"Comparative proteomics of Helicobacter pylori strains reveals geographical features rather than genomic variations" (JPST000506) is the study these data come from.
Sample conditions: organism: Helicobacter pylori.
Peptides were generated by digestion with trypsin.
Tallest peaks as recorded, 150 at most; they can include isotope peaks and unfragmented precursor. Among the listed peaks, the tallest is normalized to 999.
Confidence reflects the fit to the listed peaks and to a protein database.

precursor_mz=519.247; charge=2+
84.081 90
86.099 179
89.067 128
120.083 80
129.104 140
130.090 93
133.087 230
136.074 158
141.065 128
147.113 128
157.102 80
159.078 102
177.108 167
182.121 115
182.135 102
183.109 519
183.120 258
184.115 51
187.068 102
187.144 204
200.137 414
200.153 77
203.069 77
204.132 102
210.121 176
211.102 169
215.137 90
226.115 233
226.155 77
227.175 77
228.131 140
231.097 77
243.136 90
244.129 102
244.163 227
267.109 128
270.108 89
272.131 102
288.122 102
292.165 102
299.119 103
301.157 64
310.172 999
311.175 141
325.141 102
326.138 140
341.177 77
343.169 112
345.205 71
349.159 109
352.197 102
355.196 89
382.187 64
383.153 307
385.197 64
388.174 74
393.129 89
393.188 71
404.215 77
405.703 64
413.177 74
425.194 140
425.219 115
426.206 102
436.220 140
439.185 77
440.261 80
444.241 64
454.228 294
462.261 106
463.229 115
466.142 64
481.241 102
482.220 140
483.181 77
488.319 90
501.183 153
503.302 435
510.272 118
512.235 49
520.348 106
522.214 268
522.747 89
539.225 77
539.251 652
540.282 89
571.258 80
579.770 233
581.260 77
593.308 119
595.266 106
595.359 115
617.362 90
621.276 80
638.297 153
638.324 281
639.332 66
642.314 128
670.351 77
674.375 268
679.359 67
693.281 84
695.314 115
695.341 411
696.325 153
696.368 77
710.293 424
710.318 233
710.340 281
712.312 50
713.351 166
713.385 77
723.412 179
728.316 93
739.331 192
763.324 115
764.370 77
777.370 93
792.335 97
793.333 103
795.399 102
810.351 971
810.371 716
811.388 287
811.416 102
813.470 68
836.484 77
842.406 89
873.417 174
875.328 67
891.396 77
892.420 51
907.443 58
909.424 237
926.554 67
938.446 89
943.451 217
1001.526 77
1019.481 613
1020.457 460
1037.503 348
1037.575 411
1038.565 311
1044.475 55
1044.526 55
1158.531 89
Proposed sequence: QVN(deam)GVNDYK
Confidence: 99%
Chemical formula: C44H68N12O17
Explained intensity: 28%
Taxon: Helicobacter pylori
Precursor neutral mass: 1036.479 Da
Fragment assignments: 147.113 y1, 310.172 y2, 539.251 y4, 638.324 y5, 695.341 y6, 810.371 y7, 909.424 y8, 228.131 b2, 343.169 b3, 728.316 b7, 891.396 b8, 129.104 y1-H2O, 292.165 y2-H2O, 522.214 y4-NH3, 793.333 y7-NH3, 892.420 y8-NH3, 210.121 b2-H2O, 326.138 b3-NH3, 383.153 b4-NH3, 481.241 b5-H2O, 482.220 b5-NH3, 710.318 b7-H2O, 200.137 a2, 84.081 Imm-K-NH3, 136.074 Imm-Y, 311.175 y2 isotope, 639.332 y5 isotope